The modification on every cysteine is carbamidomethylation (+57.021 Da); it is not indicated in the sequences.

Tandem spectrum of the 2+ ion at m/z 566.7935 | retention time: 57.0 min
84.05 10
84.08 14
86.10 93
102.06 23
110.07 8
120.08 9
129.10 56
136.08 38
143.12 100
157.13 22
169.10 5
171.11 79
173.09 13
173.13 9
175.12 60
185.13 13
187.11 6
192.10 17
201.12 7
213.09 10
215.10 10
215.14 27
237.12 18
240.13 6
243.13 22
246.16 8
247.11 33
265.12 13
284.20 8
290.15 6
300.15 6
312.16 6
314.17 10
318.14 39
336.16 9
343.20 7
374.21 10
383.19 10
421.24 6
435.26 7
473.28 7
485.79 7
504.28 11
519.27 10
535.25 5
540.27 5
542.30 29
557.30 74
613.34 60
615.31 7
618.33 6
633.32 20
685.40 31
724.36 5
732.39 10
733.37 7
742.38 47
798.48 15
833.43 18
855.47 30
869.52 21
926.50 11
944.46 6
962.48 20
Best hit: AVETVETIDR
Certainty: confident
Alternative assignments: none found
Modified residues: none | Calculated mass: 1131.5772 Da | Intensity explained: 36% | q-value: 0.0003 | Observed mass: 1131.572 Da | Order taken from the database: A1-V2, T7-I8
What each peak is: 175.12 = y1 +R | 290.15 = y2 +D | 504.28 = y4 +TI | 633.32 = y5 +E | 732.39 = y6 +V | 833.43 = y7 +T | 962.48 = y8 +E | 171.11 = b2 +AV | 300.15 = b3 +E | 615.31 = y5-H2O | 383.19 = b4-H2O | 143.12 = a2 | 84.05 = imm. E-H2O | 86.10 = imm. L/I | 102.06 = imm. E
Probable second peptide in the scan: YTAIKPLGDR, 2+, precursor 567.32. Ions: 265.12 = b2 | 336.16 = b3 | 557.30 = y5 | 685.40 = y6 | 798.48 = y7 | 869.52 = y8

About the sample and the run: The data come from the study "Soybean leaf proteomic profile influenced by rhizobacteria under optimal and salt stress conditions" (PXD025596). Sample species: Glycine max. Sample details: material: leaf; setting: growth chamber, vermiculite; time: 28 days after planting. The proteins had been digested by trypsin. The mass spectrometer used for acquisition was Q Exactive HF.